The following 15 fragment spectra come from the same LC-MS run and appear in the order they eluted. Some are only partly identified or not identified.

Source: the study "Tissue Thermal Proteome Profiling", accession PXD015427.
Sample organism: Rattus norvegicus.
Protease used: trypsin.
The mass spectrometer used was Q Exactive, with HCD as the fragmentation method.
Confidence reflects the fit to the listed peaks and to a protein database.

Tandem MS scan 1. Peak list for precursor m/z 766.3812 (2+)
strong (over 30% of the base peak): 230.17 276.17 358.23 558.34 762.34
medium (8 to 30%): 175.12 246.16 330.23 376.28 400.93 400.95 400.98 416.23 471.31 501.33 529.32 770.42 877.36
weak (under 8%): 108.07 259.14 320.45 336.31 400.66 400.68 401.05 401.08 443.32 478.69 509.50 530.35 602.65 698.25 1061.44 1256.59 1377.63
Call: [+229.1629]-QLSPN[+0.9840]GGQEDTR, probability 99%
Calculated monoisotopic mass: 1530.7477 Da; Bonds covered: 7 of 11; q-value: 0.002; Precursor neutral mass: 1530.748 Da
Annotated peaks: {"276.17": "y2", "230.17": "whole tag", "762.34": "y7", "558.34": "b3", "358.23": "b1", "770.42": "b5", "471.31": "b2", "175.12": "y1", "330.23": "a1", "877.36": "y8", "443.32": "a2", "530.35": "a3", "1256.59": "b10", "259.14": "y2-NH3", "1061.44": "y10"}

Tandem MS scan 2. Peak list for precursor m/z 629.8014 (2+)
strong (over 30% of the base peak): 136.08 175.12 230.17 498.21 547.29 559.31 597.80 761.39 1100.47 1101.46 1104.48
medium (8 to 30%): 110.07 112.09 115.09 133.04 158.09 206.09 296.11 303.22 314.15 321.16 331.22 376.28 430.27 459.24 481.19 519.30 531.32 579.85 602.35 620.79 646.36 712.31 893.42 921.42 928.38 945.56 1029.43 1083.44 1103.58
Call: [+229.1629]-TSEVN[+0.9840]C[+57.0215]YR, probability 99%
Calculated monoisotopic mass: 1257.5862 Da; Bonds covered: 6 of 7; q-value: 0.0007; Precursor neutral mass: 1257.588 Da
Annotated peaks: {"498.21": "y3", "761.39": "b5", "175.12": "y1", "230.17": "whole tag", "136.08": "Imm-Y", "547.29": "b3", "158.09": "y1-NH3", "133.04": "Imm-C(cam)", "921.42": "b6", "646.36": "b4", "928.38": "y7", "321.16": "y2-NH3", "303.22": "a1", "331.22": "b1", "712.31": "y5", "620.79": "prec-H2O²⁺", "112.09": "Imm-R-NH3", "481.19": "y3-NH3", "519.30": "a3"}

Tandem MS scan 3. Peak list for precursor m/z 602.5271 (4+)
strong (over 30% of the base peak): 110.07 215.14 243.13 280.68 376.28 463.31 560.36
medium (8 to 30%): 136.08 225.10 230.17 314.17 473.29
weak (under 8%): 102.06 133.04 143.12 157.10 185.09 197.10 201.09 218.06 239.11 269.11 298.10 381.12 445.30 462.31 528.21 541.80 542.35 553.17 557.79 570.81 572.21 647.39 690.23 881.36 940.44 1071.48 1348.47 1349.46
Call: LEAVSHTSDMHC[+57.0215]GYGDSPSK[+229.1629], probability 90%
Calculated monoisotopic mass: 2406.0783 Da; Bonds covered: 8 of 19; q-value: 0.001; Precursor neutral mass: 2406.079 Da
Annotated peaks: {"463.31": "y2", "110.07": "Imm-H", "280.68": "y3²⁺", "243.13": "b2", "376.28": "y1", "560.36": "y3", "215.14": "a2", "314.17": "b3", "225.10": "SH internal", "230.17": "whole tag", "136.08": "Imm-Y", "157.10": "SP-CO internal", "445.30": "y2-H2O", "542.35": "y3-H2O", "185.09": "SP internal", "201.09": "EA internal", "940.44": "b9", "133.04": "Imm-C(cam)", "218.06": "C[+57.0215]G internal", "102.06": "Imm-E", "647.39": "y4", "381.12": "C[+57.0215]GY internal", "269.11": "MH internal", "298.10": "HC[+57.0215] internal", "197.10": "SH-CO internal", "1071.48": "b10", "239.11": "HT internal"}

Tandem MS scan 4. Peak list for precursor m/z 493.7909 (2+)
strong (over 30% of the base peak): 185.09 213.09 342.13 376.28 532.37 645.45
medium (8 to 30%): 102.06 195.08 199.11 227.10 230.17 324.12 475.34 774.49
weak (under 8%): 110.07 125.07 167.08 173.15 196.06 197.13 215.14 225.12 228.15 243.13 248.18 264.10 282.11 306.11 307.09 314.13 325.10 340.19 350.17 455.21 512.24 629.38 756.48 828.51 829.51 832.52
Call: DPELGVK[+229.1629], probability 99%
Calculated monoisotopic mass: 985.5647 Da; Bonds covered: 5 of 6; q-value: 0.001; Precursor neutral mass: 985.567 Da
Annotated peaks: {"532.37": "y3", "376.28": "y1", "342.13": "b3", "185.09": "a2", "213.09": "b2", "645.45": "y4", "102.06": "Imm-E", "230.17": "whole tag", "475.34": "y2", "227.10": "PE internal", "324.12": "b3-H2O", "774.49": "y5", "195.08": "b2-H2O", "199.11": "PE-CO internal", "756.48": "y5-H2O", "215.14": "EL-CO internal", "314.13": "a3", "512.24": "b5", "340.19": "PEL internal", "455.21": "b4", "243.13": "EL internal", "225.12": "EL-H2O internal"}

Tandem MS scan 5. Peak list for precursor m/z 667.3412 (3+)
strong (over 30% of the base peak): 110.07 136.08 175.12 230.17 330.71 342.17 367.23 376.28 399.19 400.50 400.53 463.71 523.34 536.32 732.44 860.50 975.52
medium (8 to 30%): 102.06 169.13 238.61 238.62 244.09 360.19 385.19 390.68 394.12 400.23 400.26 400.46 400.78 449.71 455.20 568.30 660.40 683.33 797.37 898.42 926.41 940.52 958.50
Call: [+229.1629]-HNSDNEVN[+0.9840]GAPVYVVR, probability 90%
Calculated monoisotopic mass: 1998.9962 Da; Bonds covered: 10 of 15; Precursor neutral mass: 1999.002 Da
Annotated peaks: {"975.52": "y9", "230.17": "whole tag", "732.44": "y6", "399.19": "b5²⁺", "463.71": "b6²⁺", "860.50": "y8", "342.17": "b4²⁺", "175.12": "y1", "110.07": "Imm-H", "367.23": "b1", "136.08": "Imm-Y", "536.32": "y4", "926.41": "b6", "683.33": "b4", "797.37": "b5", "102.06": "Imm-E", "390.68": "b5-NH3²⁺", "958.50": "y9-NH3", "360.19": "PVY internal", "455.20": "b6-NH3²⁺", "568.30": "b3", "244.09": "NE internal", "898.42": "a6"}

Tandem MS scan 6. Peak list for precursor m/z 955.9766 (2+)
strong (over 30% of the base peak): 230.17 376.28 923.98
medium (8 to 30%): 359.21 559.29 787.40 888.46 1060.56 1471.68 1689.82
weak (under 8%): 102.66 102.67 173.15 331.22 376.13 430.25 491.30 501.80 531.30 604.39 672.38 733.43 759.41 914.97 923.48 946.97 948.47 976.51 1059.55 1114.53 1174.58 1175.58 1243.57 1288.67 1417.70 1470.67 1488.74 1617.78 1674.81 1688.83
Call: [+229.1629]-EAELDM[+15.9949]NEELDK[+229.1629] isolated at M+1, probability 99%
Calculated monoisotopic mass: 1908.9392 Da; Bonds covered: 10 of 11; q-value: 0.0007; Precursor neutral mass: 1909.939 Da (M+1 peak)
Annotated peaks: {"923.98": "prec-CH4SO²⁺ 13C", "376.28": "y1", "230.17": "whole tag", "559.29": "b3", "787.40": "b5", "359.21": "b1", "1471.68": "b11-CH4SO 13C", "1060.56": "y7-CH4SO 13C", "430.25": "b2", "1059.55": "y7-CH4SO", "331.22": "a1", "604.39": "y3", "672.38": "b4", "491.30": "y2", "1175.58": "y8-CH4SO 13C", "531.30": "a3", "759.41": "a5", "1470.67": "b11-CH4SO", "923.48": "prec-CH4SO²⁺", "733.43": "y4", "976.51": "y6", "1174.58": "y8-CH4SO"}

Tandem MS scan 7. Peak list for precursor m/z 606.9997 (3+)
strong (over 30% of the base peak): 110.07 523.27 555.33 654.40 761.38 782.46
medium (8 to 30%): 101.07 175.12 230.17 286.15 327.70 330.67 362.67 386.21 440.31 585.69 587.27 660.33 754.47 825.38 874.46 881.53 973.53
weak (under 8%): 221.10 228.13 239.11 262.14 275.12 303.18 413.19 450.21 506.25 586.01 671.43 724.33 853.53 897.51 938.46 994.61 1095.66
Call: [+229.1629]-PIDVQVITHHM[+15.9949]QR, probability 70%; alternatively [+229.1629]-PVEVQVITHHM[+15.9949]QR, probability 25%
Precursor neutral mass: 1817.977 Da
Annotated peaks (first sequence): {"555.33": "b3", "782.46": "b5", "110.07": "Imm-H", "654.40": "b4", "761.38": "y6-CH4SO", "523.27": "y4-CH4SO", "881.53": "b6", "660.33": "y5-CH4SO", "874.46": "y7-CH4SO", "230.17": "whole tag", "101.07": "Imm-Q", "587.27": "y4", "175.12": "y1", "386.21": "y3-CH4SO", "825.38": "y6", "973.53": "y8-CH4SO", "440.31": "b2", "330.67": "y5-CH4SO²⁺", "362.67": "y5²⁺", "286.15": "y2-NH3", "754.47": "a5", "724.33": "y5", "994.61": "b7", "303.18": "y2", "239.11": "TH internal", "228.13": "VQ internal", "938.46": "y7", "853.53": "a6", "450.21": "y3", "1095.66": "b8", "221.10": "TH-H2O internal", "413.19": "y6²⁺", "275.12": "HH internal"}

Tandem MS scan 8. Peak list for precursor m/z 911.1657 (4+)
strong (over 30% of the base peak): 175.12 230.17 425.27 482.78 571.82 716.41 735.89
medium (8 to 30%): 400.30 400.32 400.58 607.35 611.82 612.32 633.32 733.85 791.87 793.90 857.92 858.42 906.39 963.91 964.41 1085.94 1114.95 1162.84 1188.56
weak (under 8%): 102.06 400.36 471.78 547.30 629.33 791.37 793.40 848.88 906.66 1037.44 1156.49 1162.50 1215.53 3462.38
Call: [+229.1629]-FK[+229.1629]DDEEEDDDDDEN[+0.9840]GVGDAELQEQLRR isolated at M+1, probability 90%
Calculated monoisotopic mass: 3639.6338 Da; Bonds covered: 15 of 26; Precursor neutral mass: 3640.634 Da (M+1 peak)
Annotated peaks: {"735.89": "y13²⁺", "571.82": "y9²⁺", "482.78": "b4²⁺", "230.17": "whole tag", "175.12": "y1", "425.27": "b3²⁺", "733.85": "b8²⁺", "964.41": "b12²⁺ 13C", "906.39": "b11²⁺", "858.42": "y15²⁺ 13C", "1085.94": "b14²⁺", "963.91": "b12²⁺", "791.87": "b9²⁺ 13C", "612.32": "b6²⁺ 13C", "793.90": "y14²⁺ 13C", "857.92": "y15²⁺", "611.82": "b6²⁺", "471.78": "y7²⁺", "791.37": "b9²⁺", "547.30": "b5²⁺", "848.88": "b10²⁺", "906.66": "prec-NH3⁴⁺", "793.40": "y14²⁺", "102.06": "Imm-E", "629.33": "y10²⁺"}

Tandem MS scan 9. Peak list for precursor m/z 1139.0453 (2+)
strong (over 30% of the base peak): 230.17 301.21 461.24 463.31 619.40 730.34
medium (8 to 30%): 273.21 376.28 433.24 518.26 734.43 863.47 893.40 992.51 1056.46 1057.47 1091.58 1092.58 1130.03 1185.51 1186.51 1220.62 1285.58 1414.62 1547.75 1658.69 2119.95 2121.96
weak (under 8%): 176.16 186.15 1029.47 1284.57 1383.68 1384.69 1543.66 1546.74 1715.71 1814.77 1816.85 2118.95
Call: [+229.1629]-AC[+57.0215]GPDYYEVEEDGVSK[+229.1629] isolated at M+1, probability 99%
Calculated monoisotopic mass: 2275.0720 Da; Bonds covered: 13 of 15; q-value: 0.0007; Precursor neutral mass: 2276.076 Da (M+1 peak)
Annotated peaks: {"230.17": "whole tag", "619.40": "y4", "730.34": "b5", "463.31": "y2", "301.21": "b1", "461.24": "b2", "376.28": "y1", "1547.75": "y11 13C", "1186.51": "b8 13C", "1185.51": "b8", "734.43": "y5", "273.21": "a1", "518.26": "b3", "433.24": "a2", "992.51": "y7", "893.40": "b6", "1130.03": "prec-NH3²⁺", "1285.58": "b9 13C", "863.47": "y6", "1092.58": "y8 13C", "1057.47": "b7 13C", "1056.46": "b7", "1220.62": "y9", "1091.58": "y8", "1284.57": "b9", "1384.69": "y10 13C", "1546.74": "y11", "1383.68": "y10"}

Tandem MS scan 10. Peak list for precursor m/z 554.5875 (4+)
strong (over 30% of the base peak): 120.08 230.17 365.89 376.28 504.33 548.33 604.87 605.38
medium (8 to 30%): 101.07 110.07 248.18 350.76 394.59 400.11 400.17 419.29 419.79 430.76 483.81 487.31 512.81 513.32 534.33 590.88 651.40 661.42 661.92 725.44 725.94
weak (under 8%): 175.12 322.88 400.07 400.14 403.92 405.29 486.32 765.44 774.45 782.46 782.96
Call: [+229.1629]-IK[+229.1629]HEEILQNFQK[+229.1629] isolated at M+1, probability 99%
Calculated monoisotopic mass: 2213.3141 Da; Bonds covered: 10 of 11; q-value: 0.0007; Precursor neutral mass: 2214.321 Da (M+1 peak)
Annotated peaks: {"548.33": "b5²⁺", "376.28": "y1", "120.08": "Imm-F", "605.38": "b6²⁺ 13C", "604.87": "b6²⁺", "365.89": "b5³⁺", "504.33": "y2", "230.17": "whole tag", "661.92": "b7²⁺ 13C", "110.07": "Imm-H", "483.81": "b4²⁺", "419.79": "b3²⁺ 13C", "419.29": "b3²⁺", "661.42": "b7²⁺", "487.31": "y2-NH3", "101.07": "Imm-Q", "725.94": "b8²⁺ 13C", "651.40": "y3", "725.44": "b8²⁺", "350.76": "b2²⁺", "782.96": "b9²⁺ 13C", "782.46": "b9²⁺", "486.32": "y2-H2O", "322.88": "b4³⁺", "765.44": "y4"}

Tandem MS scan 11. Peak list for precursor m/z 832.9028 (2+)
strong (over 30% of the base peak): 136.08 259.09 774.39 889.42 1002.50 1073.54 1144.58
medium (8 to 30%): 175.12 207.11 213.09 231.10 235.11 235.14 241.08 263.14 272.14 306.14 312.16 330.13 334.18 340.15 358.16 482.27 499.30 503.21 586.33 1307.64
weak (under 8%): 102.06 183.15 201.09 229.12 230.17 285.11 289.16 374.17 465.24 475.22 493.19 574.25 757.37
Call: EEVYAAIDGMSPINR, probability 99%
Calculated monoisotopic mass: 1663.7876 Da; Bonds covered: 11 of 14; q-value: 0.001; Precursor neutral mass: 1663.791 Da
Annotated peaks: {"774.39": "y7", "259.09": "b2", "136.08": "Imm-Y", "889.42": "y8", "1073.54": "y10", "1002.50": "y9", "1144.58": "y11", "231.10": "a2", "499.30": "y4", "175.12": "y1", "358.16": "b3", "482.27": "y4-NH3", "340.15": "b3-H2O", "235.11": "YA internal", "1307.64": "y12", "241.08": "b2-H2O", "586.33": "y5", "272.14": "y2-NH3", "306.14": "YAA internal", "263.14": "VY internal", "235.14": "VY-CO internal", "207.11": "YA-CO internal", "334.18": "VYA internal", "503.21": "b4-H2O", "757.37": "y7-NH3", "289.16": "y2", "102.06": "a1", "574.25": "b5-H2O", "229.12": "EV internal"}

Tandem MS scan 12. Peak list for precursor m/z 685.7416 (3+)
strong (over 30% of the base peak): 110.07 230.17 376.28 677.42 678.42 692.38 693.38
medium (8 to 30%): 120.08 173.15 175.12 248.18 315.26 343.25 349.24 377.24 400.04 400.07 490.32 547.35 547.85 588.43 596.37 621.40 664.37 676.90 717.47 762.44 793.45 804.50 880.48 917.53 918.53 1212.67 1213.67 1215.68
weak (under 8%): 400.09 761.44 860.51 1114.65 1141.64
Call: [+229.1629]-LPSSFVGPVHSELVK[+229.1629] isolated at M+1, probability 99%
Calculated monoisotopic mass: 2053.1978 Da; Bonds covered: 8 of 14; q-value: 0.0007; Precursor neutral mass: 2054.203 Da (M+1 peak)
Annotated peaks: {"230.17": "whole tag", "110.07": "Imm-H", "376.28": "y1", "804.50": "y5", "343.25": "b1", "588.43": "y3", "120.08": "Imm-F", "918.53": "b7 13C", "762.44": "b5 13C", "315.26": "a1", "917.53": "b7", "717.47": "y4", "761.44": "b5", "860.51": "b6"}

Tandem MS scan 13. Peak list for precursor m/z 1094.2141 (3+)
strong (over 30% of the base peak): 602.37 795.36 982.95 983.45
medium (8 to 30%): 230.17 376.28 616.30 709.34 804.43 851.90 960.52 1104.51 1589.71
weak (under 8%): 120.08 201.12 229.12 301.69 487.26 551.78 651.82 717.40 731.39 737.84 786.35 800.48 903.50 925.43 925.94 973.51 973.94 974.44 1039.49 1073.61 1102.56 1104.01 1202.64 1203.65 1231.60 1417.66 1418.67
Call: [+229.1629]-SREEIEEEAN[+0.9840]GDIFDIEIGVSDPEK[+229.1629] isolated at M+1, probability 90%
Calculated monoisotopic mass: 3278.6084 Da; Bonds covered: 19 of 24; Precursor neutral mass: 3279.620 Da (M+1 peak)
Annotated peaks: {"602.37": "y3", "983.45": "b15²⁺ 13C", "795.36": "b12²⁺", "982.95": "b15²⁺", "709.34": "b10²⁺", "376.28": "y1", "960.52": "y7", "1104.51": "b17²⁺ 13C", "230.17": "whole tag", "804.43": "y5", "851.90": "b13²⁺", "616.30": "b8²⁺", "1589.71": "b12", "1104.01": "b17²⁺", "1073.61": "y8", "974.44": "b15-NH3²⁺", "717.40": "y4", "1418.67": "b10 13C", "1417.66": "b10", "301.69": "y3²⁺", "120.08": "Imm-F", "1203.65": "y9 13C", "925.94": "b14²⁺ 13C", "973.94": "b15-H2O²⁺", "903.50": "y6", "1039.49": "b16²⁺", "1202.64": "y9", "731.39": "b4", "651.82": "b9²⁺", "551.78": "b7²⁺", "786.35": "b12-H2O²⁺", "737.84": "b11²⁺", "1231.60": "b8", "1102.56": "b7", "973.51": "b6", "229.12": "DI internal", "487.26": "b6²⁺", "201.12": "DI-CO internal", "925.43": "b14²⁺"}

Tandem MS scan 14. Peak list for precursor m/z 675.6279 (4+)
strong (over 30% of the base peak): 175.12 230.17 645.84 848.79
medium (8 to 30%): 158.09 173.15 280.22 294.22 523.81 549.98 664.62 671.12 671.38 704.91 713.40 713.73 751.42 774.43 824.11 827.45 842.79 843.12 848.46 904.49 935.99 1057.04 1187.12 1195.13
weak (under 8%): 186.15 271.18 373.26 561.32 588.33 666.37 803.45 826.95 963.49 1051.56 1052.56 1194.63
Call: [+229.1629]-K[+229.1629]WGTDEDK[+229.1629]FTEILC[+57.0215]LR isolated at M+1, probability 99%
Calculated monoisotopic mass: 2697.4769 Da; Bonds covered: 10 of 15; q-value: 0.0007; Precursor neutral mass: 2698.482 Da (M+1 peak)
Annotated peaks: {"230.17": "whole tag", "645.84": "b7²⁺", "175.12": "y1", "704.91": "y9²⁺", "523.81": "b5²⁺", "713.73": "b12³⁺ 13C", "294.22": "b1²⁺", "671.12": "prec-NH3⁴⁺", "904.49": "y7", "827.45": "y11²⁺ 13C", "671.38": "prec-NH3⁴⁺ 13C", "549.98": "b8³⁺", "713.40": "b12³⁺", "158.09": "y1-NH3", "1052.56": "y8 13C", "826.95": "y11²⁺", "588.33": "b6²⁺", "271.18": "y2-NH3", "1051.56": "y8", "561.32": "y4", "963.49": "y14²⁺", "803.45": "y6"}

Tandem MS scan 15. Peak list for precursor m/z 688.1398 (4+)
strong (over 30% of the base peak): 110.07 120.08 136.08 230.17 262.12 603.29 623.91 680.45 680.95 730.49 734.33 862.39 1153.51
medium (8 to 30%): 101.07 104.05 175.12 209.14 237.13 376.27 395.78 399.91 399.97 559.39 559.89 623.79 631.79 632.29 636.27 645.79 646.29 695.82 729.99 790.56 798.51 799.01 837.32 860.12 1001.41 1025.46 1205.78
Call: [+229.1629]-GSNDMQYQHVIETLIGK[+229.1629]K[+229.1629] isolated at M+1, probability 99%
Calculated monoisotopic mass: 2747.5249 Da; Bonds covered: 11 of 17; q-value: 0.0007; Precursor neutral mass: 2748.530 Da (M+1 peak)
Annotated peaks: {"110.07": "Imm-H", "680.95": "y8²⁺ 13C", "603.29": "b4", "680.45": "y8²⁺", "862.39": "b6", "136.08": "Imm-Y", "623.91": "y7²⁺", "230.17": "whole tag", "730.49": "y9²⁺ 13C", "1153.51": "b8", "734.33": "b5", "646.29": "b9²⁺ 13C", "790.56": "y3", "101.07": "Imm-Q", "799.01": "y10²⁺ 13C", "104.05": "Imm-M", "1025.46": "b7", "376.27": "y1", "237.13": "HV internal", "729.99": "y9²⁺", "209.14": "HV-CO internal", "559.89": "y6²⁺ 13C", "645.79": "b9²⁺", "559.39": "y6²⁺", "798.51": "y10²⁺", "395.78": "y3²⁺"}